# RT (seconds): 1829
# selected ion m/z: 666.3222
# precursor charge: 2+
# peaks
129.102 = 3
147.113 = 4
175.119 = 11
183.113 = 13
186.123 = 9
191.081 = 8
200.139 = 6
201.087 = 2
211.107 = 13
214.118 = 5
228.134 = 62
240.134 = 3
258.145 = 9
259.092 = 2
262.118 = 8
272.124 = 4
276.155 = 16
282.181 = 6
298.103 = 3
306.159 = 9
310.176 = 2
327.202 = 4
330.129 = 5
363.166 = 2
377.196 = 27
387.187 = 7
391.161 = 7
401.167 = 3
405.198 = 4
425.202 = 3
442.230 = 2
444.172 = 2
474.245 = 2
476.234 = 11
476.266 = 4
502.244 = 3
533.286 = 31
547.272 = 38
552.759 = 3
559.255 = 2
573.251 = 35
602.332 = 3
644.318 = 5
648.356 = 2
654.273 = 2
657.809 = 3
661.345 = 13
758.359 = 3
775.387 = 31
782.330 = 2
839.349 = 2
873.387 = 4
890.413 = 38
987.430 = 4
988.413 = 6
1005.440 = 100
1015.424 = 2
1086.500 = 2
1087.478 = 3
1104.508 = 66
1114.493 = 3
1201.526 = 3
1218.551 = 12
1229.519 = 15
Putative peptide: LNVDDNQGVAMR
Estimated confidence: 0.99
Elemental formula: C53H90N18O20S; Monoisotopic mass: 1330.6299 Da; From protein: Putative thioredoxin (trxA1, A0A060HL08); Protein positions: 64-75; Observed mass: 1330.630 Da; Residues whose order the peaks leave open: none
Matched peaks: 175.119 y(1); 306.159 y(2); 377.196 y(3); 476.266 y(4); 533.286 y(5); 661.345 y(6); 775.387 y(7); 890.413 y(8); 1005.440 y(9); 1104.508 y(10); 552.759 y(10)++; 1218.551 y(11); 228.134 b(2); 327.202 b(3); 442.230 b(4); 644.318 y(6)-NH3; 758.359 y(7)-NH3; 873.387 y(8)-NH3; 987.430 y(9)-H2O; 988.413 y(9)-NH3; 1086.500 y(10)-H2O; 1087.478 y(10)-NH3; 1201.526 y(11)-NH3; 211.107 b(2)-NH3; 310.176 b(3)-NH3; 425.202 b(4)-NH3; 654.273 b(6)-NH3; 782.330 b(7)-NH3; 839.349 b(8)-NH3; 200.139 a(2); 657.809 p-NH3++; 186.123 int NV-CO; 214.118 int NV; 330.129 int VDD; 444.172 int NVDD

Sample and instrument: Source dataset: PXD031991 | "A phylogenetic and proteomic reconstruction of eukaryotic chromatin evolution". Recorded for this sample: organism: Acanthamoeba castellanii; extract: acid-extracted histones. Proteolysis was carried out with trypsin. How were the spectra acquired? On Orbitrap Fusion Lumos, using HCD.